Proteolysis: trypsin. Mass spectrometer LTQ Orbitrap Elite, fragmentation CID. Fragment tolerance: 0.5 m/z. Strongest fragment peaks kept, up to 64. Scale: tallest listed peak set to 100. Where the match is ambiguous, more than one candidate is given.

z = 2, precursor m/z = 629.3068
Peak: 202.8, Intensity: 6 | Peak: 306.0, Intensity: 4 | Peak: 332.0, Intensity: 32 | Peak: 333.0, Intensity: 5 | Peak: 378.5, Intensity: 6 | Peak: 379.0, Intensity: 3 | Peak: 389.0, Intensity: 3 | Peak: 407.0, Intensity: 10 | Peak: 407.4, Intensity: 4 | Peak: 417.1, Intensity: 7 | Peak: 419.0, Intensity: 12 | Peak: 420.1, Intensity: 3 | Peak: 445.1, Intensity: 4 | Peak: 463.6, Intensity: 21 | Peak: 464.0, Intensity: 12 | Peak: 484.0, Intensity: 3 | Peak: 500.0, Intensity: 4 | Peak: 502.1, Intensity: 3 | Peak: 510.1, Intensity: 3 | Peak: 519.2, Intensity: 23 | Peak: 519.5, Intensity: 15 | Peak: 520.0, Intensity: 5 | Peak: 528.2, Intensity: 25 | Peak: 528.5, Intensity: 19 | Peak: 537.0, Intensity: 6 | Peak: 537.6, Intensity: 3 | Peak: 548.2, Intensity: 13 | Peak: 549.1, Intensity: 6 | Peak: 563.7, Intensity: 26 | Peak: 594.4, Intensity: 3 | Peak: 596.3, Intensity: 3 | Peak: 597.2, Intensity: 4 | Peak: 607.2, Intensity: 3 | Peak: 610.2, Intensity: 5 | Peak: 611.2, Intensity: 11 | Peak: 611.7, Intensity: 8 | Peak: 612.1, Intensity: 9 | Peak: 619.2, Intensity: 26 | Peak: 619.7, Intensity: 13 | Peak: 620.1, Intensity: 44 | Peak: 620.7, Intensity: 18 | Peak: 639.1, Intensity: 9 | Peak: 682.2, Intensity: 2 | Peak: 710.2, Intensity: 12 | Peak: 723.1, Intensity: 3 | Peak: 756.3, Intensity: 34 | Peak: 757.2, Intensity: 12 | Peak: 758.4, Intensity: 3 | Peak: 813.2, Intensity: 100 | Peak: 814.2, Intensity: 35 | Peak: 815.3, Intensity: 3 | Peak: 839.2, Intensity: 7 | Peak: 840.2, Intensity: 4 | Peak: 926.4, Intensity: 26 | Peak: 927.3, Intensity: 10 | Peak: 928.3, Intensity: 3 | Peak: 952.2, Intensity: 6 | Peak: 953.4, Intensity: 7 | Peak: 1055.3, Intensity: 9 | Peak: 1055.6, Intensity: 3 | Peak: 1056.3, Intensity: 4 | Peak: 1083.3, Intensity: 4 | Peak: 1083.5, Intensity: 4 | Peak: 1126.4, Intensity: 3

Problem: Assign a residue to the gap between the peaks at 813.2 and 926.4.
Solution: The residue matching the gap of 113.2 is leucine or isoleucine (L/I), residue mass 113.1.

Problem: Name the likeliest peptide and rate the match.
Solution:
1. MAEIGHAELMR	0.99

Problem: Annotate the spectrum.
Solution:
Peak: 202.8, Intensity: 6 b2 | Peak: 306.0, Intensity: 4 y2 | Peak: 332.0, Intensity: 32 b3 | Peak: 333.0, Intensity: 5 none | Peak: 378.5, Intensity: 6 none | Peak: 379.0, Intensity: 3 none | Peak: 389.0, Intensity: 3 none | Peak: 407.0, Intensity: 10 y7++ | Peak: 407.4, Intensity: 4 none | Peak: 417.1, Intensity: 7 a4 | Peak: 419.0, Intensity: 12 y3 | Peak: 420.1, Intensity: 3 y3 iso1 | Peak: 445.1, Intensity: 4 b4 | Peak: 463.6, Intensity: 21 y8++ | Peak: 464.0, Intensity: 12 none | Peak: 484.0, Intensity: 3 b5-H2O | Peak: 500.0, Intensity: 4 none | Peak: 502.1, Intensity: 3 b5 | Peak: 510.1, Intensity: 3 none | Peak: 519.2, Intensity: 23 y9-H2O++ | Peak: 519.5, Intensity: 15 none | Peak: 520.0, Intensity: 5 none | Peak: 528.2, Intensity: 25 y9++ | Peak: 528.5, Intensity: 19 none | Peak: 537.0, Intensity: 6 none | Peak: 537.6, Intensity: 3 none | Peak: 548.2, Intensity: 13 y4 | Peak: 549.1, Intensity: 6 y4 iso1 | Peak: 563.7, Intensity: 26 y10++ | Peak: 594.4, Intensity: 3 none | Peak: 596.3, Intensity: 3 none | Peak: 597.2, Intensity: 4 none | Peak: 607.2, Intensity: 3 none | Peak: 610.2, Intensity: 5 none | Peak: 611.2, Intensity: 11 none | Peak: 611.7, Intensity: 8 none | Peak: 612.1, Intensity: 9 none | Peak: 619.2, Intensity: 26 y5 | Peak: 619.7, Intensity: 13 none | Peak: 620.1, Intensity: 44 prec-H2O++ | Peak: 620.7, Intensity: 18 none | Peak: 639.1, Intensity: 9 b6 | Peak: 682.2, Intensity: 2 a7 | Peak: 710.2, Intensity: 12 b7 | Peak: 723.1, Intensity: 3 none | Peak: 756.3, Intensity: 34 y6 | Peak: 757.2, Intensity: 12 y6 iso1 | Peak: 758.4, Intensity: 3 none | Peak: 813.2, Intensity: 100 y7 | Peak: 814.2, Intensity: 35 y7 iso1 | Peak: 815.3, Intensity: 3 none | Peak: 839.2, Intensity: 7 b8 | Peak: 840.2, Intensity: 4 b8 iso1 | Peak: 926.4, Intensity: 26 y8 | Peak: 927.3, Intensity: 10 y8 iso1 | Peak: 928.3, Intensity: 3 none | Peak: 952.2, Intensity: 6 b9 | Peak: 953.4, Intensity: 7 none | Peak: 1055.3, Intensity: 9 y9 or a10 | Peak: 1055.6, Intensity: 3 none | Peak: 1056.3, Intensity: 4 none | Peak: 1083.3, Intensity: 4 b10 | Peak: 1083.5, Intensity: 4 none | Peak: 1126.4, Intensity: 3 y10

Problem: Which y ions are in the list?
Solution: y2, y3, y4, y5, y6, y7, y8, y9 and y10.

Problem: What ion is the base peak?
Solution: At m/z 813.2: y7, corresponding to the last 7 residues (GHAELMR), charge 1+.